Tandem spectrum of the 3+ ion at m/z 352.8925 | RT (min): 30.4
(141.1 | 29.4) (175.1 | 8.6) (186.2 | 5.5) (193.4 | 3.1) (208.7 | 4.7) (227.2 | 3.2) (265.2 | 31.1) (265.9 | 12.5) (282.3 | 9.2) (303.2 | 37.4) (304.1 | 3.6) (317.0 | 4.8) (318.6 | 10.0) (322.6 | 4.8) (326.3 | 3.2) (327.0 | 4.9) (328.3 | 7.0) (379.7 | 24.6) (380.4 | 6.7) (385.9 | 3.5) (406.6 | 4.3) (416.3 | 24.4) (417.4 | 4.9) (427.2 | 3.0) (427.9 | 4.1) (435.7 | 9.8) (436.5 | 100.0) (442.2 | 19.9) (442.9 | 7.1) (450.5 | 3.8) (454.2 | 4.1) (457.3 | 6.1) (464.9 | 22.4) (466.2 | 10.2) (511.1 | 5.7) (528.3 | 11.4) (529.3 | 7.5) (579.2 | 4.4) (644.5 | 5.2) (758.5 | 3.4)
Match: [+57.0215]-KLNDLIKR
Confidence in the match: 85%
Mods: carbamidomethylation on the N-terminus
Elemental formula: C46H85N15O13
Mass error: +10.0 ppm
Matched intensity: 65%
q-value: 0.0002
Stretches of unproven order: none
Assigned peaks: 436.5 is y7(2+) | 303.2 is y2 | 265.2 is y4(2+) | 141.1 is b2-18(2+) | 379.7 is y6(2+) | 416.3 is y3 | 442.2 is b7(2+) | 528.3 is b4 | 175.1 is y1 | 186.2 is b1 | 644.5 is y5 | 417.4 is y3 M+1 | 208.7 is y3(2+) | 758.5 is y6

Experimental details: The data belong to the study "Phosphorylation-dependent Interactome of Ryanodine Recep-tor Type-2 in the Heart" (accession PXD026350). The sample originates from Mus musculus. Sample details: material: heart ventricle lysate. The proteins underwent trypsin digestion. Precursors were fragmented using CID; instrument: LTQ Orbitrap Discovery. Fragments were measured at unit resolution, so match them within 0.5 m/z.